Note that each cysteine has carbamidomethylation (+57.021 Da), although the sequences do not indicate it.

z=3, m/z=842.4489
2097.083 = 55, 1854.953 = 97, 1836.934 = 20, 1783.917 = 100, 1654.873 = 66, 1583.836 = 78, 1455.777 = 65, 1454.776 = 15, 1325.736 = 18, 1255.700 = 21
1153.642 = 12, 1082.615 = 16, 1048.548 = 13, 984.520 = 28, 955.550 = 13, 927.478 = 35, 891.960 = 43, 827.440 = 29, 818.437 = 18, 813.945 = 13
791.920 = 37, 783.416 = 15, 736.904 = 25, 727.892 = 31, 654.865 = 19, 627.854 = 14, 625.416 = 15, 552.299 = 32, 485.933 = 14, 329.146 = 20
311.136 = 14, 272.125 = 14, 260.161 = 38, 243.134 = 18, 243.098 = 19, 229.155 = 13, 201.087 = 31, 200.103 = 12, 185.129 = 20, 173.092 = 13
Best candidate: IRQKVSQNQATAEQAEALEVAIQ
Certainty: 0.99
Close rivals: n/a
PTMs: none
Monoisotopic mass: 2524.3245 Da
Cleavages seen: 12 of 22
Species: Caenorhabditis elegans
Measured neutral mass: 2524.325 Da
Termini: one end was not made by the enzyme
Stretches of unproven order: I1-V5, S6-Q9, L18-E19, V20-A21, I22-Q23
Annotated peaks:
y2-NH3+: 243.134
y2+: 260.161
int(AEA): 272.125
int(AEQ-H2O): 311.136
int(AEQ): 329.146
b5+: 625.416
b11++: 627.854
b12-NH3++: 654.865
b13++: 727.892
b14-NH3++: 783.416
b14++: 791.920
b15-H2O++: 818.437
b15++: 827.440
b16++: 891.960
b17++: 927.478
b19++: 1048.548
b9+: 1082.615
b10+: 1153.642
b12+: 1325.736
b13+: 1454.776
b17-NH3+: 1836.934

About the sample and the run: The sample is from Caenorhabditis elegans. Conditions of this sample: strain: syp-4::ha(ie29); gfp::cosa-1(meIs8); genotype: HA-tagged SYP-4, GFP-tagged COSA-1; material: meiotic nuclei from germline; time: young adult (48 hours after L1); medium: peptone-enriched nematode growth medium with E. coli OP50; treatment: bait: anti-HA antibody (SYP-4::HA); extract: anti-HA immunoprecipitation, in-gel digestion. Digestion of the proteins employed chymotrypsin.